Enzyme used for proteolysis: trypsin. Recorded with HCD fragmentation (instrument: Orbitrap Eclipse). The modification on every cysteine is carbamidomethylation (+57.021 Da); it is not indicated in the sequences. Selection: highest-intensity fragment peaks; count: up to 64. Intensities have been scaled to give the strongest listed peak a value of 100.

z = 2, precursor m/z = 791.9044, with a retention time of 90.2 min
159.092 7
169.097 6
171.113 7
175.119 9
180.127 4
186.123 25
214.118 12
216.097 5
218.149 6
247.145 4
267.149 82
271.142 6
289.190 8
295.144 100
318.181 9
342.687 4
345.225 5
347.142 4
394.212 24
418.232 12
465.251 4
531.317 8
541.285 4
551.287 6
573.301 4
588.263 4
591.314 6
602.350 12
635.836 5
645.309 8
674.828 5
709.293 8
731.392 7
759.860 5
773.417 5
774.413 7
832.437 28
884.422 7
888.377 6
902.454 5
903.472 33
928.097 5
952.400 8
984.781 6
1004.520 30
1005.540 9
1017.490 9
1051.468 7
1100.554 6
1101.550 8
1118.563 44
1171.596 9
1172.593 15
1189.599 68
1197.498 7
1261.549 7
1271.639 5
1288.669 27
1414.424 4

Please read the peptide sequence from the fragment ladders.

The precursor appears at m/z 791.9044 with charge 2+; its neutral mass is 1581.794 Da.

With water plus a proton (19.018) as the starting point, the y ladder from the C-terminus reads:
y2 218.149: +199.131 = a mass that would fit A + K
y3 289.190: +71.041 = A
y4 418.232: +129.042 = E
y5 531.317: +113.085 = L/I
y6 602.350: +71.033 = A
y7 731.392: +129.042 = E
y8 832.437: +101.045 = T
y9 903.472: +71.035 = A
y10 1004.520: +101.048 = T
y11 1118.563: +114.043 = N
y12 1189.599: +71.036 = A
y13 1288.669: +99.070 = V
How far from the last y ion to MH+? 294.13 = maybe F + F

b series from the N-terminal end, starting value H+ (1.007):
b2 295.144: +294.137 = maybe F + F
b3 394.212: +99.068 = V
b4 465.251: +71.039 = A

What the steps support is [294.137 Da]VANTATEALEA[199.131 Da]; they leave the rest open. L stands for leucine or isoleucine, which have the same mass.

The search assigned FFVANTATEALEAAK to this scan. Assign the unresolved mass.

FF accounts for the 294.137 gap (calc. 294.137).
AK accounts for the 199.131 gap (calc. 199.132).
The whole peptide comes to 1581.804 Da, against 1581.794 measured.

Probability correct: 0.99
Matched peaks: b2 (295.144) | a2 (267.149) | y12 (1189.599) | y11 (1118.563) | y9 (903.472) | y10 (1004.520) | y8 (832.437) | y13 (1288.669) | b3 (394.212) | y12-NH3 (1172.593) | y4 (418.232) | y6 (602.350) | int. FVA (318.181) | y12-H2O (1171.596) | y5 (531.317) | y11-NH3 (1101.550) | y3 (289.190) | int. VA (171.113) | y7 (731.392) | y11-H2O (1100.554) | y2 (218.149) | int. NT (216.097) | y13-H2O++ (635.836) | y13-NH3 (1271.639) | int. FV (247.145) | b4 (465.251)